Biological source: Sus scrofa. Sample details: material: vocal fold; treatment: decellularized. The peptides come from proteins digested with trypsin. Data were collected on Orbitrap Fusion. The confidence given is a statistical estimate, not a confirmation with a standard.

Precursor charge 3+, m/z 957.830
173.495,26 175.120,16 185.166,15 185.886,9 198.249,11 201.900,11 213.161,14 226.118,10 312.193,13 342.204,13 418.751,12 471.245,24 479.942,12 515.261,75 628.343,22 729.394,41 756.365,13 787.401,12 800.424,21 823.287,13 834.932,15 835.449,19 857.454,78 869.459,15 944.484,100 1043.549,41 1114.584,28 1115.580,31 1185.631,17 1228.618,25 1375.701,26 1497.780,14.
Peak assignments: y1 175.120 | y4 515.261 | y5 628.343 | y6 729.394 | y7 800.424 | y8 857.454 | y9 944.484 | y10 1043.549 | y11 1114.584 | y12 1185.631 | b2 213.161 | b3 342.204 | b4 471.245 | b8 869.459 | b11 1228.618 | b12 1375.701 | a2 185.166 | internal PQ 226.118 | internal PTL 312.193 | y11 M+1 1115.580
Top candidate: VIEEPTSLMDIFPTLAAVSGATLPQDR - 0.99
Share of listed intensity explained: 79% | Cleavages seen: 16 of 26 | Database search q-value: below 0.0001 | Order not shown by the fragments: V1-I2, P5-L8, M9-I11, P13-L15, P24-D26